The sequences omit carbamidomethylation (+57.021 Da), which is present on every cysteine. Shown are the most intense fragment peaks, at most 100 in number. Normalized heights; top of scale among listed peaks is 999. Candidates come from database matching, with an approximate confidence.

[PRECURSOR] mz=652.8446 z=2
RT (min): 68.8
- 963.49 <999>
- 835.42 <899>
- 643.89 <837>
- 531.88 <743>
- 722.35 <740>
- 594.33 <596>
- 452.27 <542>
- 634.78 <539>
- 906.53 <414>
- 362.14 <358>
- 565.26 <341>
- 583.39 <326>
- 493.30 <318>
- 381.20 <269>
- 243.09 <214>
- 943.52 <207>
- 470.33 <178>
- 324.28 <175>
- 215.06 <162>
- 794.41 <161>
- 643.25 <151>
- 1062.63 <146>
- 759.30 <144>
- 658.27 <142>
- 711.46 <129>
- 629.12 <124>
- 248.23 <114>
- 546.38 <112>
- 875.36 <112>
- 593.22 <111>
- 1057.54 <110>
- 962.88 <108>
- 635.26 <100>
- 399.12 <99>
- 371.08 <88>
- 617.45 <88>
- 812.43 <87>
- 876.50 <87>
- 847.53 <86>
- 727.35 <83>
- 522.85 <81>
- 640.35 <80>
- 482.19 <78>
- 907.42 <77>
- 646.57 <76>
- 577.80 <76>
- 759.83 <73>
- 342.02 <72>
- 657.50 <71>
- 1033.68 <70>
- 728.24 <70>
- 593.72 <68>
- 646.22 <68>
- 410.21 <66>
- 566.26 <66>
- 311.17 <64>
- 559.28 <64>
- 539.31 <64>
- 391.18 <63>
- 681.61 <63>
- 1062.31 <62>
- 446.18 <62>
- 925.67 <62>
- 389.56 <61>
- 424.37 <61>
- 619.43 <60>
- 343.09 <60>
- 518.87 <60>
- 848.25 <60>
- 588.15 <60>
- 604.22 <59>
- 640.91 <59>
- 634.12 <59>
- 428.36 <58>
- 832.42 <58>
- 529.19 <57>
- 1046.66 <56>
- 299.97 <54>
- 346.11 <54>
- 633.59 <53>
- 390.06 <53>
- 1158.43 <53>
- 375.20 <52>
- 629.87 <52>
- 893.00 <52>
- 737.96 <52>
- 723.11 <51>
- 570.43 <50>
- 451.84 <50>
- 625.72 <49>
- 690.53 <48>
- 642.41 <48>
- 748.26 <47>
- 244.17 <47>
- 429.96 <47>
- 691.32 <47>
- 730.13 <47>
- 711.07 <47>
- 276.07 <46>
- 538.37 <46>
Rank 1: ELVGALQTMNTK, near certain, 99%
PTMs: none
Error: -4.5 ppm
Matched intensity: 61%
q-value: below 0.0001
Protein's organism: Prymnesium parvum
Measured neutral mass: 1303.675 Da
Order not shown by the fragments: E1-L2, T11-K12
Fragment assignments: 215.06 is a2 | 243.09 is b2 | 248.23 is y2 | 324.28 is b3-H2O | 362.14 is y3 or y6(2+) | 381.20 is b4-H2O | 399.12 is b4 | 452.27 is b5-H2O | 470.33 is b5 | 493.30 is y4 | 522.85 is y10-H2O(2+) | 531.88 is y10(2+) | 583.39 is b6 | 594.33 is y5 | 643.89 is prec-H2O(2+) | 711.46 is b7 | 722.35 is y6 | 794.41 is b8-H2O | 812.43 is b8 | 835.42 is y7 | 906.53 is y8 | 907.42 is y8+i | 943.52 is b9 | 963.49 is y9 | 1057.54 is b10 | 1062.63 is y10

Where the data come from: Species of origin: Prymnesium parvum. The sample: strain: 12B1; material: lyophilized cell pellet; extract: tryptic peptides (urea/SDS lysate). Cleavage enzyme: trypsin. The fragmentation method was CID, and the measurements were made on Orbitrap Fusion. MS2 resolution: low (0.5 m/z tolerance).